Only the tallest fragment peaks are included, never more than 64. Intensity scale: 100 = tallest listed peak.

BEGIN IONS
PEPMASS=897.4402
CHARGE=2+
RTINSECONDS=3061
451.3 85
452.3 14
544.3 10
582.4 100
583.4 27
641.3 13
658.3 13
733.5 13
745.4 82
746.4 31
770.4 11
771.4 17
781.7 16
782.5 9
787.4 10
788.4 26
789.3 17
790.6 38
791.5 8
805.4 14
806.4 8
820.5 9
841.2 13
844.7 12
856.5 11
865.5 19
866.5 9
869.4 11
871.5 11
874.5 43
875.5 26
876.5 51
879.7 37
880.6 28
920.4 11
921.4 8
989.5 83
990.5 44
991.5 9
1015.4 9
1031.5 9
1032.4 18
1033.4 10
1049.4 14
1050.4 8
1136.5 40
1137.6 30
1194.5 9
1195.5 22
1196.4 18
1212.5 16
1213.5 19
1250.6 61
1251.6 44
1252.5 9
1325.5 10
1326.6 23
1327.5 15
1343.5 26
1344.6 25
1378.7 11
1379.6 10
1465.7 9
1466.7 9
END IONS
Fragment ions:
451.3,y1 +K[+304.2071]
582.4,y2 +M
745.4,y3 +Y
874.5,y4 +E
989.5,y5 +D
1136.5,y6 +F
1250.6,y7 +N
1378.7,y8 +Q
1465.7,y9 +S
733.5,y9++
790.6,y10++ +N
544.3,b5
658.3,b6 +N
805.4,b7 +F
920.4,b8 +D
1049.4,b9 +E
1212.5,b10 +Y
1343.5,b11 +M
641.3,b6-NH3
787.4,b7-H2O
788.4,b7-NH3
1031.5,b9-H2O
1032.4,b9-NH3
1194.5,b10-H2O
1195.5,b10-NH3
1325.5,b11-H2O
1326.6,b11-NH3
452.3,y1 M+1
583.4,y2 M+1
746.4,y3 M+1
789.3,b7-NH3 M+1
806.4,b7 M+1
875.5,y4 M+1
921.4,b8 M+1
990.5,y5 M+1
1033.4,b9-NH3 M+1
1050.4,b9 M+1
1137.6,y6 M+1
1196.4,b10-NH3 M+1
1251.6,y7 M+1
1327.5,b11-NH3 M+1
1344.6,b11 M+1
1379.6,y8 M+1
1466.7,y9 M+1
Best hit: LTNSQNFDEYMK[+304.2071] (99%)
PTMs: a TMTpro tag on K12 | Formula: C72[13C]7H121N17[15N]2O26S | Calculated mass: 1792.8626 Da | Precursor mass error: +1.8 ppm | Cleavages seen: 10 of 11 | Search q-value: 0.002

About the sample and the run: Sample organism: Homo sapiens. Sample details: material: retina (macular punch inferior to fovea); mixed in multiplex: post-mortem interval 12 h and 18 h, 7 donors; fraction: high pH fraction 20% acetonitrile. Cleaved with trypsin. Instrument used: Orbitrap Eclipse. Fragmentation used: CID. Low-resolution MS/MS; allow 0.5 m/z on fragment masses.